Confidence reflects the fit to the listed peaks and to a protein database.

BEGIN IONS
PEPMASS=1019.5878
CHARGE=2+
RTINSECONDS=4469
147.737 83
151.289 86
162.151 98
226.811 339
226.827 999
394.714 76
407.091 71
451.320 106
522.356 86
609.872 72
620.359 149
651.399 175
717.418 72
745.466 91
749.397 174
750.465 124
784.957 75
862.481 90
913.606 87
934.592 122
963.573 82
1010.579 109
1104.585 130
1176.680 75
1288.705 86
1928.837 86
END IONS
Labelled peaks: 451.320 [y(1)] | 522.356 [y(2)] | 651.399 [y(3)] | 750.465 [y(4)] | 934.592 [y(6)] | 1176.680 [y(8)] | 620.359 [b(3)] | 749.397 [b(4)] | 862.481 [b(5)] | 1104.585 [b(7)] | 1288.705 [b(9)] | 1010.579 [prec-H2O^2+]
What it could be:
#1 [+304.2071]-TVDELNQALVEAK[+304.2071]	0.99
Modifications: a TMTpro tag on the N-terminus and a TMTpro tag on K13
Chemical formula: C77[13C]14H154N18[15N]4O29
Precursor error: +0.4 ppm
Order not fixed by the main ion series: T1-D3, N6-Q7, A8-L9

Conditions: Enzyme: trypsin. Mass spectrometer: Orbitrap Fusion Lumos.